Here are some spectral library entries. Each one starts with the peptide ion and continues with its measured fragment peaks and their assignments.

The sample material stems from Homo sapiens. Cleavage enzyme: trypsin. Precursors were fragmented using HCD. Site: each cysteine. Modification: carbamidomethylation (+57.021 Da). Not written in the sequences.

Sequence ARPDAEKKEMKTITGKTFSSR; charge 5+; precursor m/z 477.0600
{120.08, 0.12} Imm-F
{129.10, 1.00}
{175.12, 0.13} y1
{186.12, 0.16} internal GK
{187.14, 0.29} internal TI-CO
{211.12, 0.15} b2-NH3
{215.14, 0.06} internal TI
{221.08, 0.05}
{221.13, 0.15}
{228.15, 0.14} b2
{239.09, 0.05}
{287.17, 0.05} internal TGK
{290.15, 0.05} y5-H2O(2+)
{296.10, 0.05}
{299.06, 0.06}
{349.18, 0.46} y3
{369.12, 0.07}
{423.23, 0.05}
{428.89, 0.16} b11(3+)
{433.23, 0.13} y8-H2O(2+)
{440.22, 0.47} b4
{442.23, 0.45} y8(2+)
{450.57, 0.06}
{496.25, 0.48} y4
{498.78, 0.15} y9(2+)
{504.27, 0.05} b9-H2O(2+)
{511.27, 0.10} b5
{513.27, 0.14} b9(2+)
{540.30, 0.05} y10-H2O(2+)
{549.30, 0.06} y10(2+)
{578.79, 0.12} b10(2+)
{579.29, 0.17} y5-H2O
{595.66, 0.12} b16(3+)
{597.30, 0.41} y5
{612.30, 0.13}
{640.30, 0.32} b6
{642.83, 0.20} b11(2+)
{675.85, 0.05}
{768.40, 0.06} b7
{883.46, 0.13} y8
Est. probability: 0.90